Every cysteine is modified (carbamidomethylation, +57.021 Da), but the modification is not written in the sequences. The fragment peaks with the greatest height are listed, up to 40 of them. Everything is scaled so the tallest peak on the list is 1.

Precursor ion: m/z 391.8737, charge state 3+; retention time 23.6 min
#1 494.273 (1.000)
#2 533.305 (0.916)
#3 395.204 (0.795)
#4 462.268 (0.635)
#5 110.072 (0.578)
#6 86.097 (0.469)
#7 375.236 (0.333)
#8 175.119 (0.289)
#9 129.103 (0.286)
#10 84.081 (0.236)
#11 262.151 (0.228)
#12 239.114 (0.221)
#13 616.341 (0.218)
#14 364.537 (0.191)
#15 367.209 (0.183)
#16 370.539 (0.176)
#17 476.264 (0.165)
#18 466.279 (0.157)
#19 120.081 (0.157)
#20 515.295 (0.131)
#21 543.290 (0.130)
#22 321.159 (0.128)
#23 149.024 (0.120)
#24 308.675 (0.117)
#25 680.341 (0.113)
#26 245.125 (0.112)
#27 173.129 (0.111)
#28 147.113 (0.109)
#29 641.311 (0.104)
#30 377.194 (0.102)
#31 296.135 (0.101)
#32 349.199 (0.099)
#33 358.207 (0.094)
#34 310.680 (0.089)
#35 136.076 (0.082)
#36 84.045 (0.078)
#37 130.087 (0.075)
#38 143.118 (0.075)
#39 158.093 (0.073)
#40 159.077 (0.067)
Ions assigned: y1 +R 175.12, y2 +S 262.15, y3 +L 375.24, y4 +S 462.27, y5 +A 533.31, y6 +M[+15.9949] 680.34, b2 +HT 239.11, b3 +G 296.14, b4 +V 395.20, b5 +V 494.27, b6 +M[+15.9949] 641.31, b6^2 321.16, y1-17 158.09, y2-17 245.13, y3-17 358.21, y5-18 515.30, y6-64 616.34, b4-18 377.19, b5-18 476.26, a4 367.21, a5 466.28, p-64^3 370.54, int. TG 159.08, imm. L/I 86.10, imm. H 110.07
Top hit: HTGVVM[+15.9949]ASLSR (very high)
Modifications: oxidation on M6 | Molecular formula: C48H84N16O16S | Calculated mass: 1172.5972 Da | Precursor mass error: +1.8 ppm | Share of listed intensity explained: 79% | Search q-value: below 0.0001 | Precursor neutral mass: 1172.599 Da | Stretches of unproven order: H1-T2

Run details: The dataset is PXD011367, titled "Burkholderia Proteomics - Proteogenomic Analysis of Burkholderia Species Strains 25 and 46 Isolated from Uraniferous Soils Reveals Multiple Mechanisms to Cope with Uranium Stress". The material is from Burkholderia sp. H5.7(2011). Sample details: strain: SRS-46; genome: SAMN08567954; material: cells; treatment: uranyl nitrate; dose: 1000 µM uranium; time: 1 day; medium: 4 M medium with 0.04% yeast extract. The proteins had been digested by trypsin. Mass spectrometer used: Q Exactive.